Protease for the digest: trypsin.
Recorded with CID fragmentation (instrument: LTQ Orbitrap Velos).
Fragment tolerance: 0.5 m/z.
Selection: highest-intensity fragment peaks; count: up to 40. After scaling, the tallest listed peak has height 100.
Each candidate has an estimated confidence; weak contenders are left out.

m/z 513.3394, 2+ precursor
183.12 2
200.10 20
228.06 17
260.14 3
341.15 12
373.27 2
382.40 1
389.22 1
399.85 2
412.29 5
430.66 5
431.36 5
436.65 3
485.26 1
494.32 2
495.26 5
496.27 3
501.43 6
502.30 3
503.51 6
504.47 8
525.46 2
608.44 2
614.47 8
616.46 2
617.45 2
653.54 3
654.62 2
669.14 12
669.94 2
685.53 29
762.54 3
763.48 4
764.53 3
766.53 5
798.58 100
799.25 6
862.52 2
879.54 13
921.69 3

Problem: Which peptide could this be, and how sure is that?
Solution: NIIALQLIK
Assignment confidence: near certain

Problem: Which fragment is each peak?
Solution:
* 260.14 = y(2)
* 373.27 = y(3)
* 501.43 = y(4)
* 614.47 = y(5)
* 685.53 = y(6)
* 798.58 = y(7)
* 399.85 = y(7)(2+)
* 228.06 = b(2)
* 341.15 = b(3)
* 412.29 = b(4)
* 525.46 = b(5)
* 653.54 = b(6)
* 766.53 = b(7)
* 879.54 = b(8)
* 862.52 = b(8)-NH3
* 200.10 = a(2)
* 504.47 = precursor-H2O(2+)

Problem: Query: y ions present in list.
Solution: y2, y3, y4, y5, y6 and y7.

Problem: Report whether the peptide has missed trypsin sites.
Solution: No.

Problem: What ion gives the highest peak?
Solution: The ion y(7) accounts for m/z 798.58: the last 7 residues (IALQLIK), charge 1+.